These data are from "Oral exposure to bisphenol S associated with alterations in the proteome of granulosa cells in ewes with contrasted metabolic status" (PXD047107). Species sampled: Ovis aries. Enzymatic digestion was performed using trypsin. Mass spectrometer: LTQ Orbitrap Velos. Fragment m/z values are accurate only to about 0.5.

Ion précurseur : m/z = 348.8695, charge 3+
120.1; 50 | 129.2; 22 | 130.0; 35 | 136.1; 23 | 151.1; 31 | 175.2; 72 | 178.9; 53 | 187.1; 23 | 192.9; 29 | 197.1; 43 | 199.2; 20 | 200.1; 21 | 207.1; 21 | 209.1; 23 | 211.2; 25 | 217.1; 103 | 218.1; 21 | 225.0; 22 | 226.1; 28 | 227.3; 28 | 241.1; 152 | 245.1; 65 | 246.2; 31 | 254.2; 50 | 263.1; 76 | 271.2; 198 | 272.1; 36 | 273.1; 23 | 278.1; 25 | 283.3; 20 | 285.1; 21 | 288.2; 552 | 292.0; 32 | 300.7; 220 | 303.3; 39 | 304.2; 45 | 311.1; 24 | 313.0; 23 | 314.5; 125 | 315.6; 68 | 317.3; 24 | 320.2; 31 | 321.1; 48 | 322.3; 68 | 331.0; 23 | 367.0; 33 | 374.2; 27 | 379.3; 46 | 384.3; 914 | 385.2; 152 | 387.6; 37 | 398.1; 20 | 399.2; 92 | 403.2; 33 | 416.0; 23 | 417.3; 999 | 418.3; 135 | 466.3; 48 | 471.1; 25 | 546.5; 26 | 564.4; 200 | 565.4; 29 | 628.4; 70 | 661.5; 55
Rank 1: NRIPFELR [0.99]
Formula: C47H77N15O12; Calculated mass: 1043.5876 Da; Mass error: -0.9 ppm; Explained intensity: 67%; Bond coverage: 6 of 7; Measured neutral mass: 1043.587 Da; Residues whose order the peaks leave open: N1-R2
Peak identities:
120.1; 50 "imm. F" | 129.2; 22 "unassigned" | 130.0; 35 "unassigned" | 136.1; 23 "unassigned" | 151.1; 31 "unassigned" | 175.2; 72 "y1" | 178.9; 53 "unassigned" | 187.1; 23 "unassigned" | 192.9; 29 "unassigned" | 197.1; 43 "unassigned" | 199.2; 20 "unassigned" | 200.1; 21 "unassigned" | 207.1; 21 "unassigned" | 209.1; 23 "unassigned" | 211.2; 25 "unassigned" | 217.1; 103 "unassigned" | 218.1; 21 "unassigned" | 225.0; 22 "unassigned" | 226.1; 28 "unassigned" | 227.3; 28 "unassigned" | 241.1; 152 "b4 2+" | 245.1; 65 "unassigned" | 246.2; 31 "unassigned" | 254.2; 50 "b2-NH3" | 263.1; 76 "unassigned" | 271.2; 198 "b2" | 272.1; 36 "unassigned" | 273.1; 23 "unassigned" | 278.1; 25 "unassigned" | 283.3; 20 "unassigned" | 285.1; 21 "unassigned" | 288.2; 552 "y2" | 292.0; 32 "unassigned" | 300.7; 220 "unassigned" | 303.3; 39 "unassigned" | 304.2; 45 "unassigned" | 311.1; 24 "unassigned" | 313.0; 23 "unassigned" | 314.5; 125 "b5 2+" | 315.6; 68 "unassigned" | 317.3; 24 "unassigned" | 320.2; 31 "unassigned" | 321.1; 48 "unassigned" | 322.3; 68 "unassigned" | 331.0; 23 "unassigned" | 367.0; 33 "unassigned" | 374.2; 27 "unassigned" | 379.3; 46 "unassigned" | 384.3; 914 "b3" | 385.2; 152 "b3 iso1" | 387.6; 37 "unassigned" | 398.1; 20 "unassigned" | 399.2; 92 "y3-H2O" | 403.2; 33 "unassigned" | 416.0; 23 "unassigned" | 417.3; 999 "y3" | 418.3; 135 "y3 iso1" | 466.3; 48 "unassigned" | 471.1; 25 "unassigned" | 546.5; 26 "unassigned" | 564.4; 200 "y4" | 565.4; 29 "y4 iso1" | 628.4; 70 "b5" | 661.5; 55 "unassigned"